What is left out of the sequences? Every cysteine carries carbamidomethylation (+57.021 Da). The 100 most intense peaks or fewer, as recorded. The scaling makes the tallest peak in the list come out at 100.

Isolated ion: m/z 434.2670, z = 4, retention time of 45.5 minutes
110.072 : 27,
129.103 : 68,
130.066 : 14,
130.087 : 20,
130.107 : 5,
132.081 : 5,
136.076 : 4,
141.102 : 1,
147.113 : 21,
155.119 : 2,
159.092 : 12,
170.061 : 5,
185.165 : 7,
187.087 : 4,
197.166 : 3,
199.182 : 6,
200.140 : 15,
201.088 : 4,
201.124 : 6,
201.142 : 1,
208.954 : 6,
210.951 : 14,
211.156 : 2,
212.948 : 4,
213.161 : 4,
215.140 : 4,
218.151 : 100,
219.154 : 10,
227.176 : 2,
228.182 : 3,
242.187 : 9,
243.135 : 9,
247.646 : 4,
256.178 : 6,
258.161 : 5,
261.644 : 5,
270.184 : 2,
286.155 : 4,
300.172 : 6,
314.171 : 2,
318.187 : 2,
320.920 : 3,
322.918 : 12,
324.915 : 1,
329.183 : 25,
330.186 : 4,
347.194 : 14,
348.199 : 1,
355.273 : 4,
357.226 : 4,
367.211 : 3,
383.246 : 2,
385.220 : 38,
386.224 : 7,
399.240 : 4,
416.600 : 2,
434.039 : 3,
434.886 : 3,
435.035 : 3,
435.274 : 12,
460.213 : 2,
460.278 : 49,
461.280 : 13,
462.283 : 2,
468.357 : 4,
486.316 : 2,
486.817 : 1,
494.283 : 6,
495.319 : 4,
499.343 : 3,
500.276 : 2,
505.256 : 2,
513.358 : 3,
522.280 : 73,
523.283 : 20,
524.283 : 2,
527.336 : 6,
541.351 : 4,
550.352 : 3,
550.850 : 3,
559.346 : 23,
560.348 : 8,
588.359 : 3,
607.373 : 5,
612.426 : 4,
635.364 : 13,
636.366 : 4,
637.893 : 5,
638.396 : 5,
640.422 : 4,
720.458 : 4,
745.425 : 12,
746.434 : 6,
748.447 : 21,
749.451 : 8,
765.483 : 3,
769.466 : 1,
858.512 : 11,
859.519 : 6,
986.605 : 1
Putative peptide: RVEHILKLWVIEAK (confidence 99%)
Modified residues: none
Molecular formula: C82H136N22O19
Calculated mass: 1733.0352 Da
Share of listed intensity explained: 86%
Cleavages seen: 12 of 13
Protein match: Disabled homolog 2-interacting protein (DAB2IP, Q5VWQ8)
Residues: 210-223
Taxon: Homo sapiens
Measured neutral mass: 1733.039 Da
Residues the ladder does not order: R1-V2
Peaks accounted for: 110.072 is imm. H; 129.103 is y1-H2O; 130.087 is y1-NH3; 130.107 is y1-H2O isotope; 147.113 is y1; 159.092 is imm. W; 185.165 is int. VI-CO; 199.182 is int. IL-CO; 200.140 is y2-H2O; 201.088 is int. EA; 201.124 is y2-NH3; 201.142 is y2-H2O isotope; 213.161 is int. VI; 215.140 is int. IE-CO; 218.151 is y2; 219.154 is y2 isotope; 227.176 is int. IL; 228.182 is a2; 242.187 is int. LK; 243.135 is int. IE; 256.178 is b2; 258.161 is int. WV-CO; 261.644 is b4++; 286.155 is int. WV; 300.172 is int. LW; 314.171 is int. IEA; 318.187 is b5++; 329.183 is y3-H2O; 330.186 is y3-H2O isotope; 347.194 is y3; 348.199 is y3 isotope; 355.273 is int. ILK; 357.226 is a3; 367.211 is b3-H2O; 385.220 is b3; 386.224 is b3 isotope; 399.240 is int. LWV; 460.278 is y4; 461.280 is y4 isotope; 462.283 is y4 2nd isotope; 468.357 is int. ILKL; 486.316 is b8-H2O++; 486.817 is b8-H2O++ isotope; 494.283 is a4; 495.319 is b8++; 505.256 is b4-NH3; 522.280 is b4; 523.283 is b4 isotope; 524.283 is b4 2nd isotope; 527.336 is int. KLWV; 541.351 is int. LKLW; 550.352 is y9++; 550.850 is y9++ isotope; 559.346 is y5; 560.348 is y5 isotope; 588.359 is b9++; 607.373 is a5; 635.364 is b5; 636.366 is b5 isotope; 637.893 is b10++; 638.396 is b10++ isotope; 720.458 is a6; 745.425 is y6; 746.434 is y6 isotope; 748.447 is b6; 749.451 is b6 isotope; 858.512 is y7; 859.519 is y7 isotope; 986.605 is y8

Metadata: Organism: Homo sapiens. Proteins were proteolysed with trypsin. The experiment used HCD for fragmentation.